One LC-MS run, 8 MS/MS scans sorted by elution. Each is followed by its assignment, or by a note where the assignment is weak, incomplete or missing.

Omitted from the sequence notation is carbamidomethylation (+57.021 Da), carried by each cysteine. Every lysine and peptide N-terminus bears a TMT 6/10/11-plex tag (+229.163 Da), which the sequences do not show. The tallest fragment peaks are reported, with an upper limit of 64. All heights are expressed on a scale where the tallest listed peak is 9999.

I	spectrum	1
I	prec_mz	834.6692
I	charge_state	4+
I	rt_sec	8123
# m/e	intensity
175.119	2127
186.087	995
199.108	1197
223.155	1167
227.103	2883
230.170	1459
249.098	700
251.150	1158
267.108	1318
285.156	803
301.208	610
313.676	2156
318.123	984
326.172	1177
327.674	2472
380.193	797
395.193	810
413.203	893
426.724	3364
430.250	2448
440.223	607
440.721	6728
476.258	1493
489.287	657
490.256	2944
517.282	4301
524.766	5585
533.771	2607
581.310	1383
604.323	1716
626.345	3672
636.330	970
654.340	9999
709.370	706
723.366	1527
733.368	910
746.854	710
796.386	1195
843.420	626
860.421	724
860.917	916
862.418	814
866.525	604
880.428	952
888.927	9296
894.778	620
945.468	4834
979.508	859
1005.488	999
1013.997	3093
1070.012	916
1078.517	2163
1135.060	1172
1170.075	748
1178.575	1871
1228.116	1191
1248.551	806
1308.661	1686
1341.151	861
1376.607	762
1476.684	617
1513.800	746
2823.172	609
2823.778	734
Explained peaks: y1 = 175.12, internal GQ = 186.09, internal PE-28 = 199.11, internal HL-28 = 223.16, internal PE = 227.10, intact tag = 230.17, internal EH-18 = 249.10, internal HL = 251.15, internal EH = 267.11, internal GQV = 285.16, b1 = 301.21, y2-17 = 318.12, internal PEV = 326.17, b4^2+ = 327.67, internal IEH = 380.19, internal PEVS = 413.20, b2 = 430.25, b6^2+ = 440.72, a3 = 489.29, b7^2+ = 490.26, b3 = 517.28, b8-18^2+ = 524.77, b8^2+ = 533.77, b9-18^2+ = 581.31, y5 = 604.32, a4 = 626.35, b4-18 = 636.33, b4 = 654.34, b11^2+ = 723.37, y6 = 733.37, y12^2+ = 746.85, y13^2+ = 796.39, y14^2+ = 860.42, y14^2+ isotope = 860.92, b6 = 880.43, y15^2+ = 888.93, y16^2+ = 945.47, b7 = 979.51, y17-17^2+ = 1005.49, y17^2+ = 1014.00, y18-17^2+ = 1070.01, y18^2+ = 1078.52, y19^2+ = 1135.06, y20-17^2+ = 1170.08, y20^2+ = 1178.58, y21^2+ = 1228.12, y10-17 = 1248.55, b10 = 1308.66, y23^2+ = 1341.15, y11-17 = 1376.61
Top candidate: AESHPEVSIEHLGQVVQCSREEGLVCR at M+1 [99%]
Formula: C136[13C]4H229N42[15N]O47S2; Intensity explained: 88%; Source protein: Mucin-5AC (MUC5AC, P98088); Species: Homo sapiens

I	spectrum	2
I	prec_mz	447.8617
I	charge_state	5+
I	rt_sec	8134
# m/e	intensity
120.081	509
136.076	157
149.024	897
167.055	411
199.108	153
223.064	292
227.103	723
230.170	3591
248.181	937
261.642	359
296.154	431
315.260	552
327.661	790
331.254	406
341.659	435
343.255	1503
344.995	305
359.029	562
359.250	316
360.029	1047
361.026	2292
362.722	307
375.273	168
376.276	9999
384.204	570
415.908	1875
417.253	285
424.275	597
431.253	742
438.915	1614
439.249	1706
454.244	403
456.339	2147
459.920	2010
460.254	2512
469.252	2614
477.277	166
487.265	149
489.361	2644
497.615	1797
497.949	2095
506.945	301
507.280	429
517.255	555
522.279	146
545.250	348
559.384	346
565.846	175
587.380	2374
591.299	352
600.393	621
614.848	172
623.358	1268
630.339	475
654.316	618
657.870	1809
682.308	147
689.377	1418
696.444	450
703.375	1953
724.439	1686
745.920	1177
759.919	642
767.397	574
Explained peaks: internal PE-28 = 199.11, internal PE = 227.10, intact tag = 230.17, a1 = 315.26, b1 = 343.26, y1-17 = 359.25, b4^2+ = 362.72, y1 = 376.28, b8^3+ = 415.91, b5^2+ = 431.25, b2 = 456.34, b9^3+ = 469.25, y2 = 489.36, b10^3+ = 506.95, b10^3+ isotope = 507.28, internal HIRD = 522.28, internal IRDC = 545.25, a3 = 559.38, b7^2+ = 565.85, b3 = 587.38, y3-18 = 600.39, b8-17^2+ = 614.85, b8^2+ = 623.36, a4 = 696.44, b9^2+ = 703.38, b4 = 724.44, b10^2+ = 759.92
Top candidate: LLMHHIRDCLPELK at M+2 [99%]
Formula: C94[13C]8H171N25[15N]2O24S2; Intensity explained: 55%; Source protein: Dynamin-1-like protein (DNM1L, O00429); Species: Homo sapiens

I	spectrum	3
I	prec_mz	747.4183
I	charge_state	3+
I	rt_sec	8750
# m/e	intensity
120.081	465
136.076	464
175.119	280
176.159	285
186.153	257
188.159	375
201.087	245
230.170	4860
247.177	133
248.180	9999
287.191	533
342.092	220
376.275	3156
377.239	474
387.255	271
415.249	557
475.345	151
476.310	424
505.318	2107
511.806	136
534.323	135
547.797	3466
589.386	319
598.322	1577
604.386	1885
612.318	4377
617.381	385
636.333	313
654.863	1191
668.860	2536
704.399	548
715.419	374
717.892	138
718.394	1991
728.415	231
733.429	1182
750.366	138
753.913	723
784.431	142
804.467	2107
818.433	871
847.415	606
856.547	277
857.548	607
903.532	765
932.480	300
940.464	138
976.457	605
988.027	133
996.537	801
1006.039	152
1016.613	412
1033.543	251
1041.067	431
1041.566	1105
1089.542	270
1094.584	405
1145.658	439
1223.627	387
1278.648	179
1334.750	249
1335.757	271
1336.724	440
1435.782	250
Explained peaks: Imm-F = 120.08, intact tag = 230.17, y1 = 376.28, y2 = 505.32, y3 = 604.39, b4-18 = 715.42, y10^2+ = 718.39, b4 = 733.43, y11^2+ = 753.91, b5 = 804.47, b12^2+ = 818.43, b14^2+ = 932.48, y10 = 1435.78
Top candidate: M[+15.9949]IRSAIFHFESAVEK at M+1 [30%] or something else [70%]

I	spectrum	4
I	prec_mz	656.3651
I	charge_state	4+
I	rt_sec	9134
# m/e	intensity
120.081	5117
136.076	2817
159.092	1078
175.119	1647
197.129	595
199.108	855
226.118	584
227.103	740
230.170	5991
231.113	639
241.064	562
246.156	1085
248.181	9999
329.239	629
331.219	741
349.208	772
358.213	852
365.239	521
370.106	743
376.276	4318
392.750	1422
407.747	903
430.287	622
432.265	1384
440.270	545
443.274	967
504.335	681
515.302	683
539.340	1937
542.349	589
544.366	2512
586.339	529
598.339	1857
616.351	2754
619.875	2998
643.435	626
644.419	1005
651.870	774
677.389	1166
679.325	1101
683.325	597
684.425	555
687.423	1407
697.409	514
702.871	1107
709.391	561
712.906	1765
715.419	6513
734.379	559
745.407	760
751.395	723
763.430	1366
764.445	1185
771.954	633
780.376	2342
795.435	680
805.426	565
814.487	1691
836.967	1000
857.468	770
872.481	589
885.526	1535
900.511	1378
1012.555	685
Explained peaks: Imm-F = 120.08, intact tag = 230.17, b1 = 331.22, y1 = 376.28, y2-17 = 430.29, b2 = 432.27, y3 = 544.37, b4-18 = 598.34, b4 = 616.35, y10-64^2+ = 619.88, y10^2+ = 651.87, y11-64^2+ = 677.39, y5-64 = 684.43, a5 = 687.42, b5-18 = 697.41, y11^2+ = 709.39, b5 = 715.42, y13-64^2+ = 763.43, y13^2+ = 795.44, b6 = 814.49, b7 = 885.53
Top candidate: TTPSVVAFTADGERLVGM[+15.9949]PAK at M+1 [98%]
Formula: C110[13C]8H195N27[15N]2O35S; Intensity explained: 48%; Source protein: Stress-70 protein, mitochondrial (HSPA9, P38646); Species: Homo sapiens

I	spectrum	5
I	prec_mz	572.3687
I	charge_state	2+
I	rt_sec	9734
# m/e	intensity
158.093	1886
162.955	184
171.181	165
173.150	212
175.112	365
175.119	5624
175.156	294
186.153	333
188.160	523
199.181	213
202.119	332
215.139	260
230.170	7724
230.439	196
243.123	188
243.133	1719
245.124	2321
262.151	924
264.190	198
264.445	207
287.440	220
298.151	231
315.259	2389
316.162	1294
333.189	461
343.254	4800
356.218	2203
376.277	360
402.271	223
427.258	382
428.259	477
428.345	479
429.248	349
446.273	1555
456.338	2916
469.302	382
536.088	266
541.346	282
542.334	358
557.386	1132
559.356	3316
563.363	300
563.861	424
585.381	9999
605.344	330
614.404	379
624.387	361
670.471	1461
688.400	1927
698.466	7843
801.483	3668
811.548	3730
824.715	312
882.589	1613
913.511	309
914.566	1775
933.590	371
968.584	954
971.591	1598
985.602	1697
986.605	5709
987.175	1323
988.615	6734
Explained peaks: y1-17 = 158.09, y1 = 175.12, internal IE-28 = 215.14, intact tag = 230.17, internal IE = 243.13, y2-17 = 245.12, y2 = 262.15, a1 = 315.26, y3-17 = 316.16, y3 = 333.19, b1 = 343.25, internal IEI = 356.22, internal EILA = 427.26, y4-18 = 428.26, a2 = 428.35, y4-17 = 429.25, y4 = 446.27, b2 = 456.34, internal IEIL = 469.30, y5-18 = 541.35, y5-17 = 542.33, a3 = 557.39, y5 = 559.36, precursor-18^2+ = 563.36, precursor-17^2+ = 563.86, b3 = 585.38, a4 = 670.47, y6 = 688.40, b4 = 698.47, y7 = 801.48, b5 = 811.55, b6 = 882.59
Top candidate: LIEILASR [98%]
Formula: C49[13C]4H95N12[15N]O14; Precursor error: +0.2 ppm; Intensity explained: 74%; Cleavage: one end was not made by the enzyme

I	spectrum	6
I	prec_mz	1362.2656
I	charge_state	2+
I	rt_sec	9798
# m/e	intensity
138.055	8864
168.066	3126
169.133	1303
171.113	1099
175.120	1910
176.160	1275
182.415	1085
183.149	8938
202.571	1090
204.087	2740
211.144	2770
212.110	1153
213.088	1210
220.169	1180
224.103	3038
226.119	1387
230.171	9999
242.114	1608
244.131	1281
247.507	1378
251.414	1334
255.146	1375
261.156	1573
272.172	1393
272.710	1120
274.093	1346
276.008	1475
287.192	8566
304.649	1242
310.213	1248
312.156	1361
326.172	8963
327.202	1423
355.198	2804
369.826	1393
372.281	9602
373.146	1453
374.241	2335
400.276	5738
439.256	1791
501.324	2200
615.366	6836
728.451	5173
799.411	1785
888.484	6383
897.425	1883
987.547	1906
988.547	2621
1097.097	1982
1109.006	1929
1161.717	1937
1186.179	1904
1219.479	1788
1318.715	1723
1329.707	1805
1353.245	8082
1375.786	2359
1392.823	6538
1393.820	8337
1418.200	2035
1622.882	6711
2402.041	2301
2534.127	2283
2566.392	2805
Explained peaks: intact tag = 230.17, b1 = 287.19, internal VIGG = 327.20, a2 = 372.28, b2 = 400.28, b3 = 501.32, b4 = 615.37, b5 = 728.45, b6 = 888.48, b7 = 987.55, b7 isotope = 988.55, b11 = 1329.71, y11-17 = 1375.79, y11 = 1392.82, y11 isotope = 1393.82
Top candidate: GITNLCVIGGDGSLTGANLFRK at M+2 [90%]
Formula: C113[13C]8H203N31[15N]2O35S; Intensity explained: 40%; Source protein: ATP-dependent 6-phosphofructokinase, platelet type (PFKP, Q01813); Species: Homo sapiens

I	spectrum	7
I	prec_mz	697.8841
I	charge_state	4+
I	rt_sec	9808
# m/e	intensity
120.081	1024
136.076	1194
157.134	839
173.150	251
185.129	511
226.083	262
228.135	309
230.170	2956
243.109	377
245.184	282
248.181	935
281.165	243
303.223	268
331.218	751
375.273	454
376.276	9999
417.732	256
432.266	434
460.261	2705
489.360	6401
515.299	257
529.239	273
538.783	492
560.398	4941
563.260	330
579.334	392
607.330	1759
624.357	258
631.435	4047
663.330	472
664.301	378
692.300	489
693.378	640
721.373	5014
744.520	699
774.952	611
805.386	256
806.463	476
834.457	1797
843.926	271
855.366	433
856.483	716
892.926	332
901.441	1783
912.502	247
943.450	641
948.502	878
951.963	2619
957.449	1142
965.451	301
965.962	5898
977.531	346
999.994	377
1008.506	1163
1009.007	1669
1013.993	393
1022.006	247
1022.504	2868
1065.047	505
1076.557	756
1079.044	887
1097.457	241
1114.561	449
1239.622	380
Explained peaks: Imm-F = 120.08, Imm-Y = 136.08, internal LA-28 = 157.13, internal LA = 185.13, internal NL = 228.14, intact tag = 230.17, internal NQ = 243.11, y2^2+ = 245.18, a1 = 303.22, b1 = 331.22, y1 = 376.28, a2 = 432.27, b2 = 460.26, y2 = 489.36, internal QRDE = 529.24, y3 = 560.40, internal YQRD = 563.26, a3 = 579.33, b3 = 607.33, y4 = 631.44, precursor-17^4+ = 693.38, b4 = 721.37, y5 = 744.52, y11^2+ = 774.95, a5 = 806.46, b5 = 834.46, b11^2+ = 843.93, y12^2+ = 856.48, b12-17^2+ = 892.93, b12^2+ = 901.44, b6 = 948.50, b13-17^2+ = 957.45, b13^2+ = 965.96, y14^2+ = 977.53, b14-17^2+ = 1013.99, b14^2+ = 1022.50, b7 = 1076.56, b15^2+ = 1079.04, b16^2+ = 1114.56, b8 = 1239.62
Top candidate: TEFNLNQYYQRDELLAAIK at M+1 [99%]
Formula: C121[13C]8H201N29[15N]2O37; Intensity explained: 83%; Source protein: Collagen alpha-1(XII) chain (COL12A1, Q99715); Species: Homo sapiens

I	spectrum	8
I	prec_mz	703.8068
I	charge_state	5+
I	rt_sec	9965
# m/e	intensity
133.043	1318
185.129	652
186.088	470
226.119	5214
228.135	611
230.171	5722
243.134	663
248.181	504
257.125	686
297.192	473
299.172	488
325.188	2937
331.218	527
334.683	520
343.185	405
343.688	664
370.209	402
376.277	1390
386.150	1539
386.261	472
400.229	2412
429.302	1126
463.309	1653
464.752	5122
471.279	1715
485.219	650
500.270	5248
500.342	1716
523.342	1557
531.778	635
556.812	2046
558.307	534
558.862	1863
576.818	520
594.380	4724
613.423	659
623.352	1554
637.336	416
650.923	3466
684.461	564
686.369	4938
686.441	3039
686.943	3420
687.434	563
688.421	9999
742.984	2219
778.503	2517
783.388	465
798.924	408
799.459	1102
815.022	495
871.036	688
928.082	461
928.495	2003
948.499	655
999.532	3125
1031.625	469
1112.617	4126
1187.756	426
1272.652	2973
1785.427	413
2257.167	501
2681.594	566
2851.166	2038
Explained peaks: Imm-C(cam) = 133.04, intact tag = 230.17, internal NAA = 257.13, internal INA = 299.17, internal PQV = 325.19, internal INAA = 370.21, y1 = 376.28, internal CPQ = 386.15, y2 = 463.31, b3-64 = 471.28, internal CPQV = 485.22, internal AAK = 500.34, y5^2+ = 523.34, b4-64 = 558.31, y6^2+ = 558.86, y7^2+ = 594.38, internal LAAK = 613.42, internal PQVINA = 623.35, y8^2+ = 650.92, b5-64 = 686.37, y9^2+ = 686.44, y9^2+ isotope = 686.94, y4 = 688.42, y10^2+ = 742.98, y11^2+ = 778.50, b6-64 = 799.46, y13^2+ = 871.04, b7-64 = 928.50, b8-64 = 999.53, b9-64 = 1112.62, y7 = 1187.76, b10-64 = 1272.65
Top candidate: M[+15.9949]SASQLEALCPQVINAALALAAKPQSK at M+1 [80%] or M[+15.9949]SASQLEALCPQVIN[+0.9840]AALALAAKPQSK [5%] or something else [15%]
Deamidation and a 13C precursor both add about 1 Da.
Source protein: Catenin alpha-1 (CTNNA1, P35221); Species: Homo sapiens

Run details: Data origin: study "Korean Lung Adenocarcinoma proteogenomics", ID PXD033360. Sample: Homo sapiens. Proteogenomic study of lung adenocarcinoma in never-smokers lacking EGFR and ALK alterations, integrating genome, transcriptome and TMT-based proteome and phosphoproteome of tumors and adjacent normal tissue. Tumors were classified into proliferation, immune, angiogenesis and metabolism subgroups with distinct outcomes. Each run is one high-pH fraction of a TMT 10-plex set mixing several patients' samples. Sample details: material: lung tissue; clinical group: never-smoker lung adenocarcinoma without EGFR or ALK alteration; extract: tryptic peptides, high-pH reversed-phase fraction, global proteome; fraction: 24. The protease used was trypsin. Run on Q Exactive, fragmented with HCD.